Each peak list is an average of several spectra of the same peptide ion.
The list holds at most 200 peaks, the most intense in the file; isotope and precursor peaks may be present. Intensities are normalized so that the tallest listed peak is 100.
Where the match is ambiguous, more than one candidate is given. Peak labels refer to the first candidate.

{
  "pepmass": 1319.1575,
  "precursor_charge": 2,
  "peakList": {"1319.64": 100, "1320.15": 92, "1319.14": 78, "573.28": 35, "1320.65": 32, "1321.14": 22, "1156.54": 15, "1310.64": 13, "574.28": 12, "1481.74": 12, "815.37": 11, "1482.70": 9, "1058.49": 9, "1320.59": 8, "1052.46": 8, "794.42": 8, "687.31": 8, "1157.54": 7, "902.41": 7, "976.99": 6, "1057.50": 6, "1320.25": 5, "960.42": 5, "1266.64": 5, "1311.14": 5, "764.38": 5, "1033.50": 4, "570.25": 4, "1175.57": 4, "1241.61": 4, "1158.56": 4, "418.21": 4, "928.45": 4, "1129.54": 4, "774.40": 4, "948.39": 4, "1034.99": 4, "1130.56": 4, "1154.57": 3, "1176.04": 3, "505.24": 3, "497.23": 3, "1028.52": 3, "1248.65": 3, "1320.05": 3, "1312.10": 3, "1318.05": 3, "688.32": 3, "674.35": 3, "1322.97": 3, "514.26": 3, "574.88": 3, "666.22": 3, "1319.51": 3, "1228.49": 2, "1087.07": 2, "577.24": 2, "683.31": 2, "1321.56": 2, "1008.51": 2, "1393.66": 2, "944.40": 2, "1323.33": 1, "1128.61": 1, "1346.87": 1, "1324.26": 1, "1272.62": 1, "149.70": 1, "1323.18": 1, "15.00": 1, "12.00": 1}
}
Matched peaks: 573.28 (y5); 574.28 (y5 isotope); 687.31 (b7); 688.32 (b7 isotope); 815.37 (b9); 928.45 (b10); 1028.52 (y9); 1057.50 (b11); 1156.54 (b12); 1157.54 (b12 isotope); 1158.56 (b12 2nd isotope); 1175.57 (y22-H2O++); 1176.04 (y22-NH3++); 1310.64 (precursor-NH3++); 1311.14 (precursor-NH3++ isotope); 1319.14 (precursor++); 1319.64 (precursor++ isotope); 1320.15 (precursor++ 2nd isotope); 1320.65 (precursor++ 3rd isotope); 1481.74 (y13)
First choice: GVLNDGMGALEVPINEDQLVPAEEK (prob. 90%)
Molecular formula: C113H185N29O41S
Monoisotopic mass: 2636.3003 Da
Matched intensity: 70%
Residues the ladder does not order: G1-M7, G8-A9, P13-E16, D17-V20, P21-K25

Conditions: Organism(s): Zea mays. The technique used to fragment the peptides was CID.